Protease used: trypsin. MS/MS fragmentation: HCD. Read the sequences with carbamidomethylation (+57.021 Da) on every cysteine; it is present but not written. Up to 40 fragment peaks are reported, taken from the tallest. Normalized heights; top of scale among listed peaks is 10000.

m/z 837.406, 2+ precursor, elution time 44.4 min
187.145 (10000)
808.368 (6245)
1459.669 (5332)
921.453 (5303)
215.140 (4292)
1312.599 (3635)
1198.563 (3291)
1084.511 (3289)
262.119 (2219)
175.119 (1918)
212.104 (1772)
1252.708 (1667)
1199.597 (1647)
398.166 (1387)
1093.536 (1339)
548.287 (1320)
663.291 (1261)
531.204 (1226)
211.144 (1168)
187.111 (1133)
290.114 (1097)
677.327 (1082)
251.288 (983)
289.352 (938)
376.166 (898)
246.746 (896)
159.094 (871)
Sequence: TIFNNYIMELMER - near certain
PTMs: none; Elemental formula: C74H116N18O22S2; Monoisotopic mass: 1672.7953 Da; Intensity explained: 72%; Bonds covered: 9 of 12; Neutral mass: 1672.797 Da; Stretches of unproven order: T1-I2, L10-E12
Assigned peaks: y1 175.119 | y4 548.287 | y5 677.327 | y6 808.368 | y7 921.453 | y8 1084.511 | y9 1198.563 | y10 1312.599 | y11 1459.669 | b2 215.140 | a2 187.145 | internal FN 262.119